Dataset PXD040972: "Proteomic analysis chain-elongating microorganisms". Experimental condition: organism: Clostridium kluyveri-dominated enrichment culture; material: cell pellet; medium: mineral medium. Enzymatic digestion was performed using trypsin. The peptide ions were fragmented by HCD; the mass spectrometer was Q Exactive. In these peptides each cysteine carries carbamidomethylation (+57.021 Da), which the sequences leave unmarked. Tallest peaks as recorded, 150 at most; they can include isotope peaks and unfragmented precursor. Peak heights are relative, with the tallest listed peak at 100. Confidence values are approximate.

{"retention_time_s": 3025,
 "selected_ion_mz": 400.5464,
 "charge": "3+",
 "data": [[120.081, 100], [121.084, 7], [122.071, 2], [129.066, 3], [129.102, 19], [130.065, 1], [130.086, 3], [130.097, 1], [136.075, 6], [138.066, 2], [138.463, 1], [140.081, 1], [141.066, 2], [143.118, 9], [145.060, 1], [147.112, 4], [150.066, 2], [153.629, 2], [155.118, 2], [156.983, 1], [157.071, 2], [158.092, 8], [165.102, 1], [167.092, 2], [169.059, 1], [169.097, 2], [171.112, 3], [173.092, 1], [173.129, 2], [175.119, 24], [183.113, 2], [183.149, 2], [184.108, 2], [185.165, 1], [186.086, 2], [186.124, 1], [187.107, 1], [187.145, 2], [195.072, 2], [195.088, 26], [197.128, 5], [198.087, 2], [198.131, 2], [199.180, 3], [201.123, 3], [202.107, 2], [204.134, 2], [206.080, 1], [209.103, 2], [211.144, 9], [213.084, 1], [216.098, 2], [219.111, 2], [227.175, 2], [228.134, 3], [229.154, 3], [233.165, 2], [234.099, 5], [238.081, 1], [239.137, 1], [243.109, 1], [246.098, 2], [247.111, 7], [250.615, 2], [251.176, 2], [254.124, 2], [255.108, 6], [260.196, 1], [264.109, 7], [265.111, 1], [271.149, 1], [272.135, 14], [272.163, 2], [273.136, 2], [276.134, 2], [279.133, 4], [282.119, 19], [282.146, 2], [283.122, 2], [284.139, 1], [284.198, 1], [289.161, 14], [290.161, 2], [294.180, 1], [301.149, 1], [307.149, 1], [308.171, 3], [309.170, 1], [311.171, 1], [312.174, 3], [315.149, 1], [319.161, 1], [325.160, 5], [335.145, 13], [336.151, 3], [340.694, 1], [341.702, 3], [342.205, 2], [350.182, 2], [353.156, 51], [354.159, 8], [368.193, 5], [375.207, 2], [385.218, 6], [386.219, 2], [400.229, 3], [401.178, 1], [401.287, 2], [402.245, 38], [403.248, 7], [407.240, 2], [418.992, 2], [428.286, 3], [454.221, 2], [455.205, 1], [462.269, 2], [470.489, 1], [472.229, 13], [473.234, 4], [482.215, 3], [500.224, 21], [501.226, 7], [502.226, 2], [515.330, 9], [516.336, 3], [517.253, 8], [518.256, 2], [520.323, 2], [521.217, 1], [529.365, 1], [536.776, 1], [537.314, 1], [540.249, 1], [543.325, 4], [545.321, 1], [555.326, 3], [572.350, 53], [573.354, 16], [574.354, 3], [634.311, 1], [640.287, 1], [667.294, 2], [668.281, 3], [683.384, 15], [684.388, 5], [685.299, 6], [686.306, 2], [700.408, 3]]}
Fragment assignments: 175.119 -> y1; 289.161 -> y2; 402.245 -> y3; 515.330 -> y4; 572.350 -> y5; 700.408 -> y6; 195.088 -> b2; 282.119 -> b3; 353.156 -> b4; 500.224 -> b5; 250.615 -> b5²⁺; 685.299 -> b7; 158.092 -> y1-NH3; 271.149 -> y2-H2O; 272.135 -> y2-NH3; 385.218 -> y3-NH3; 555.326 -> y5-NH3; 683.384 -> y6-NH3; 264.109 -> b3-H2O; 335.145 -> b4-H2O; 482.215 -> b5-H2O; 667.294 -> b7-H2O; 668.281 -> b7-NH3; 167.092 -> a2; 254.124 -> a3; 325.160 -> a4; 472.229 -> a5; 143.118 -> internal-GL-CO; 145.060 -> internal-GS; 171.112 -> internal-GL; 186.086 -> internal-QG; 198.087 -> internal-GSA-H2O; 199.180 -> internal-LL-CO; 216.098 -> internal-GSA; 219.111 -> internal-AF; 227.175 -> internal-LL; 228.134 -> internal-LN; 276.134 -> internal-FQ; 284.198 -> internal-GLL; 120.081 -> imm F; 121.084 -> imm F+i; 265.111 -> b3-H2O+i; 273.136 -> y2-NH3+i; 283.122 -> b3+i; 336.151 -> b4-H2O+i; 354.159 -> b4+i; 386.219 -> y3-NH3+i; 403.248 -> y3+i; 473.234 -> a5+i; 501.226 -> b5+i; 502.226 -> b5+2i; 516.336 -> y4+i; 573.354 -> y5+i; 574.354 -> y5+2i; 684.388 -> y6-NH3+i; 686.306 -> b7+i
Likeliest peptide: HGSAFQGLLNR (confidence 0.99)
Mods: none | Elemental formula: C52H82N18O15 | Calculated mass: 1198.6207 Da | Intensity explained: 73% | Measured neutral mass: 1198.617 Da | Order not shown by the fragments: H1-G2